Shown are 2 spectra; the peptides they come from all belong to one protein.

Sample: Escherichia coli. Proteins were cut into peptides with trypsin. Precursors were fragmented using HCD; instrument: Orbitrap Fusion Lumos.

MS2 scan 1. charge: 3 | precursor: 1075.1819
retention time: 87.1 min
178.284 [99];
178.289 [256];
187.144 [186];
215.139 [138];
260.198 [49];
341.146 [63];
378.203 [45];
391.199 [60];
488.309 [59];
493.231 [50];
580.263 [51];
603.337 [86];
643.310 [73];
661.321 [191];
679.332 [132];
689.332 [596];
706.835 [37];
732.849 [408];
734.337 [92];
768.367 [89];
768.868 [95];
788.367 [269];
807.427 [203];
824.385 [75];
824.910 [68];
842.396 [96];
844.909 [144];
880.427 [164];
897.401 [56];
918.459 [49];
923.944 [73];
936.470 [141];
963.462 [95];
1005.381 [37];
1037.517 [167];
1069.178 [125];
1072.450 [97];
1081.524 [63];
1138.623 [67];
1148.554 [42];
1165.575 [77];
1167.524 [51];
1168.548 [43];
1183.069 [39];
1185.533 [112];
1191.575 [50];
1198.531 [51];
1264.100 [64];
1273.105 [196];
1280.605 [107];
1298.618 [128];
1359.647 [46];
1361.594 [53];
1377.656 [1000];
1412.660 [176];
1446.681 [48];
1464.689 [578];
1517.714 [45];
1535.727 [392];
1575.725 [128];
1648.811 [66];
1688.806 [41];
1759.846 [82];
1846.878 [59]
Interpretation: TIYDSVYN[Deamidated]DLINYLASPDQTEGFDDLIK
Assignment confidence: 95%
Other possibilities: none in contention
Assigned peaks:
m/z 187.14: y3++
m/z 215.14: b2
m/z 260.20: y2
m/z 341.15: PDQ internal
m/z 378.20: b3
m/z 391.20: INY internal
m/z 488.31: y4
m/z 493.23: b4
m/z 580.26: b5
m/z 603.34: y5
m/z 661.32: b6-H2O
m/z 679.33: b6
m/z 689.33: y12++
m/z 732.85: y13++
m/z 768.37: y14++
m/z 768.87: y14++ iso1
m/z 807.43: y7
m/z 824.39: b7-H2O
m/z 824.91: y15++
m/z 842.40: b7
m/z 918.46: y8-H2O
m/z 936.47: y8
m/z 963.46: y17++
m/z 1037.52: y9
m/z 1069.18: parent-H2O+++
m/z 1072.45: b9
m/z 1148.55: y10-NH3
m/z 1165.58: y10
m/z 1167.52: b10-H2O
m/z 1183.07: y21-NH3++
m/z 1185.53: b10
m/z 1191.58: y21++
m/z 1264.10: y22-H2O++
m/z 1273.11: y22++
m/z 1280.61: y11
m/z 1298.62: b11
m/z 1359.65: y12-H2O
m/z 1377.66: y12
m/z 1412.66: b12
m/z 1446.68: y13-H2O
m/z 1464.69: y13
m/z 1517.71: y14-H2O
m/z 1535.73: y14
m/z 1575.73: b13
m/z 1648.81: y15
m/z 1688.81: b14
m/z 1759.85: b15
m/z 1846.88: b16

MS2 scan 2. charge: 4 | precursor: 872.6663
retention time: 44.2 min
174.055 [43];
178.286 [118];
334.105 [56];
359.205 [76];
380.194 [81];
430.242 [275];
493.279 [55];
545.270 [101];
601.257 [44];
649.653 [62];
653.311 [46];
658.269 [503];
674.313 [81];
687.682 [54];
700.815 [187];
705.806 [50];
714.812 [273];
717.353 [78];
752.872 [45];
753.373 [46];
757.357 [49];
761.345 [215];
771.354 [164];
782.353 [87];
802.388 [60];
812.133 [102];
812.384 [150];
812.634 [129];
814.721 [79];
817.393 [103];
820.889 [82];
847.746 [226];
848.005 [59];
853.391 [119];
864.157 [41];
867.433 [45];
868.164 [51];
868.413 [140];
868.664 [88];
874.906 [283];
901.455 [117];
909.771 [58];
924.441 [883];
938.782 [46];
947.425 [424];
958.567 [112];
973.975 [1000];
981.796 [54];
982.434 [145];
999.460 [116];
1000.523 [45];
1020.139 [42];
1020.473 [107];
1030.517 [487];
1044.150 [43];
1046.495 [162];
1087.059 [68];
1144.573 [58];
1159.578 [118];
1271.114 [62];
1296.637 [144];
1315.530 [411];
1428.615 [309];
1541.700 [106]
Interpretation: LEHLC[Carbamidomethyl]EAEW[Dioxidation]DLLVVDEAHHLVWSEDAPSR
Assignment confidence: 90%
Other possibilities: none in contention
Assigned peaks:
m/z 334.11: W[Dioxidation]D internal
m/z 359.21: y3
m/z 380.19: b3
m/z 430.24: y4
m/z 493.28: b4
m/z 545.27: y5
m/z 649.65: y17+++
m/z 653.31: b5
m/z 658.27: b10++
m/z 674.31: y6
m/z 705.81: b11-H2O++
m/z 714.81: b11++
m/z 717.35: y12++
m/z 752.87: y13++
m/z 753.37: y13++ iso1
m/z 761.35: y7
m/z 771.35: b12++
m/z 782.35: b6
m/z 812.13: y27++++
m/z 812.38: y27++++ iso1
m/z 812.63: y27++++ iso2
m/z 814.72: b20+++
m/z 817.39: y14++
m/z 820.89: b13++
m/z 847.75: b21+++
m/z 853.39: b7
m/z 868.16: parent-H2O++++
m/z 868.41: parent-NH3++++
m/z 868.66: parent-NH3++++ iso1
m/z 874.91: y15++
m/z 909.77: b22+++
m/z 924.44: y16++
m/z 938.78: b23+++
m/z 947.43: y8
m/z 973.98: y17++
m/z 981.80: b24+++
m/z 982.43: b8
m/z 1020.14: b25+++
m/z 1020.47: b25+++ iso1
m/z 1030.52: y18++
m/z 1046.50: y9
m/z 1087.06: y19++
m/z 1144.57: y20++
m/z 1159.58: y10
m/z 1271.11: b21++
m/z 1296.64: y11
m/z 1315.53: b10
m/z 1428.62: b11
m/z 1541.70: b12

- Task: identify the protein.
  RNA polymerase-associated protein RapA (rapA, P60241).

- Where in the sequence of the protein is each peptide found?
  LEHLCEAEWDLLVVDEAHHLVWSEDAPSR (266-294), TIYDSVYNDLINYLASPDQTEGFDDLIK (641-668).

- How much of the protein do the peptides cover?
  The covered part amounts to 57 of 968 residues (6%).